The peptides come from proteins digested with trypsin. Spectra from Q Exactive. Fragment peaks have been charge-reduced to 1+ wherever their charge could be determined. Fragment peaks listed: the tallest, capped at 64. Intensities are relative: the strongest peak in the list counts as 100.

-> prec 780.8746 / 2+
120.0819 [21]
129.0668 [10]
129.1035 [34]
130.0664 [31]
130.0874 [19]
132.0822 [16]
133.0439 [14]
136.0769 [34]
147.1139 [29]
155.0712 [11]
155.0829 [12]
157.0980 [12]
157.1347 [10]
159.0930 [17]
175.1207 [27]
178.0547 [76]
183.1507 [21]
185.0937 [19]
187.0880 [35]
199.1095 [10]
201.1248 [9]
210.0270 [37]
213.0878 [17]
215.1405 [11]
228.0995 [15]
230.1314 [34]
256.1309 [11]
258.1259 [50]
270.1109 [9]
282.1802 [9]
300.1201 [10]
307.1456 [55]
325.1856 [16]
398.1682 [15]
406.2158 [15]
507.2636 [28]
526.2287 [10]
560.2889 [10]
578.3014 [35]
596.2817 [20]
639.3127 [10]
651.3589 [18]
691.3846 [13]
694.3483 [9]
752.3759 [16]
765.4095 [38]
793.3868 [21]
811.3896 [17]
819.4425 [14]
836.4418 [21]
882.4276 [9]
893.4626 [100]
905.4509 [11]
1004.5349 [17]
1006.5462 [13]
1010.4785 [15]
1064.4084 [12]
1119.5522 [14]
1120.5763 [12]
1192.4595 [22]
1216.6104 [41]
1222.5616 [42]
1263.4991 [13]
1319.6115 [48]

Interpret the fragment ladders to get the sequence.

At charge 2+, a precursor m/z of 780.8746 gives a neutral mass of 1559.735 Da.

y series, read from the C-terminus, beginning at water plus a proton (19.018):
y1 147.1139: +128.0961 = K
y2 307.1456: +160.0317 = C(+57.02)
y3 406.2158: +99.0702 = V
y4 507.2636: +101.0478 = T
y5 578.3014: +71.0378 = A
y6 691.3846: +113.0832 = L/I
y7 819.4425: +128.0579 = Q
y9 1004.5349: +185.0924 = a gap, perhaps A + N, or G + Q
y10 1119.5522: +115.0173 = D
y11 1216.6104: +97.0582 = P
Beyond the last y ion, up to the whole peptide (MH+): 344.13 = an unread stretch

Sequence with mass gaps: [344.13 Da]PD[185.0924 Da]QLATVC[+57.0215]K. L is written for L/I.

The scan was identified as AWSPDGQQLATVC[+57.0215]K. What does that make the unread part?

344.13 Da is AWS, whose residues add up to 344.148.
185.0924 Da is GQ, whose residues add up to 185.080.
Whole peptide: calculated 1559.740 Da, measured 1559.735.

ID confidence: 99%
Peak identities:
- 129.1035: y1-H2O
- 130.0874: y1-NH3
- 133.0439: immonium C(cam)
- 147.1139: y1
- 159.0930: immonium W
- 230.1314: a2
- 258.1259: b2
- 270.1109: int PDG
- 300.1201: int SPD
- 307.1456: y2
- 398.1682: int PDGQ
- 406.2158: y3
- 507.2636: y4
- 526.2287: int PDGQQ
- 560.2889: y5-H2O
- 578.3014: y5
- 639.3127: int PDGQQL
- 691.3846: y6
- 819.4425: y7
- 1004.5349: y9
- 1119.5522: y10
- 1216.6104: y11